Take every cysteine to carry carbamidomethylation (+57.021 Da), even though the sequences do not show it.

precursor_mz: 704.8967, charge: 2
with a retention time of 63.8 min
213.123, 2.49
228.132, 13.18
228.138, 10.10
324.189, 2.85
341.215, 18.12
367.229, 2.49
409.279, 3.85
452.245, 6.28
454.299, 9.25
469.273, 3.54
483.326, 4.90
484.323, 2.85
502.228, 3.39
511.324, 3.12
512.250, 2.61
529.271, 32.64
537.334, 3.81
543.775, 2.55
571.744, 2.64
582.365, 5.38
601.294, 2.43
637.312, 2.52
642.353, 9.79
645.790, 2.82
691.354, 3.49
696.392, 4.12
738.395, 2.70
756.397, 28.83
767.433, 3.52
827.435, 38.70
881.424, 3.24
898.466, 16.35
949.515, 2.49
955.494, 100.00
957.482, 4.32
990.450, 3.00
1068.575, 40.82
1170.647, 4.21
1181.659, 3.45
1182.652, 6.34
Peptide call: INILGAANLPAGER (99%)
Modifications: none
Molecular formula: C61H105N19O19
Monoisotopic mass: 1407.7834 Da
Error: -3.2 ppm
Share of listed intensity explained: 81%
Bond coverage: 8 of 13
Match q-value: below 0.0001
Precursor neutral mass: 1407.779 Da
Stretches of unproven order: I1-N2, P10-R14
Peak assignments: 228.132 = b2, 324.189 = b3-17, 341.215 = b3, 454.299 = b4, 483.326 = a5, 511.324 = b5, 512.250 = y5-17, 529.271 = y5, 582.365 = b6, 642.353 = y6, 696.392 = precursor-17^2+, 738.395 = y7-18, 756.397 = y7, 767.433 = b8, 827.435 = y8, 898.466 = y9, 955.494 = y10, 1068.575 = y11, 1181.659 = y12

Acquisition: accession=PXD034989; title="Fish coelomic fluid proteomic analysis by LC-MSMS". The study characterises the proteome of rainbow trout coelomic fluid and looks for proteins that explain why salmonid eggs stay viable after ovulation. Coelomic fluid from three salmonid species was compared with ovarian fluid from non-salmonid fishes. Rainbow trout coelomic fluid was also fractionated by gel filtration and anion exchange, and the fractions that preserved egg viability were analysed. Proteins were cut into peptides with trypsin. MS/MS acquired on timsTOF Pro.